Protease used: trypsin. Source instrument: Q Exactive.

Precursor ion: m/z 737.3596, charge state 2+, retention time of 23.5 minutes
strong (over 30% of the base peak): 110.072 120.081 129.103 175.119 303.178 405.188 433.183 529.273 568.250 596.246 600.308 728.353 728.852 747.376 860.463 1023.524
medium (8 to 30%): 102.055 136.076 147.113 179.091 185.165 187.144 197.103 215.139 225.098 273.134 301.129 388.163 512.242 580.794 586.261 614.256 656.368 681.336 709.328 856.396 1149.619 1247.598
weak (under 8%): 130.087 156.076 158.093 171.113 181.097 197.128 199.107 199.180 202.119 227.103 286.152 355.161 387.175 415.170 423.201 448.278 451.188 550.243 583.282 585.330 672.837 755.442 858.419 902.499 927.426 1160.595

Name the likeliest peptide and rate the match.
- EPSHYIFAPEQR (99%)

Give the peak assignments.
175.12: y_1, 303.18: y_2, 529.27: y_4, 600.31: y_5, 747.38: y_6, 860.46: y_7, 1023.52: y_8, 1160.60: y_9, 580.79: y_9++, 672.84: y_11++, 227.10: b_2, 451.19: b_4, 614.26: b_5, 158.09: y_1-NH3, 286.15: y_2-NH3, 512.24: y_4-NH3, 583.28: y_5-NH3, 433.18: b_4-H2O, 596.25: b_5-H2O, 709.33: b_6-H2O, 856.40: b_7-H2O, 927.43: b_8-H2O, 102.06: a_1, 199.11: a_2, 423.20: a_4, 586.26: a_5, 728.35: precursor-H2O++, 728.85: precursor-NH3++, 197.10: int(SH-CO), 225.10: int(SH), 273.13: int(HY-CO), 301.13: int(HY), 355.16: int(PEQ), 388.16: int(SHY), 110.07: imm H, 120.08: imm F, 136.08: imm Y

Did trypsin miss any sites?
There are none.

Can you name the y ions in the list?
y1, y2, y4, y5, y6, y7, y8, y9 and y11.

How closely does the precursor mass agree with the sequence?
The m/z should be 737.3597 in theory, so the error is -0.1 ppm.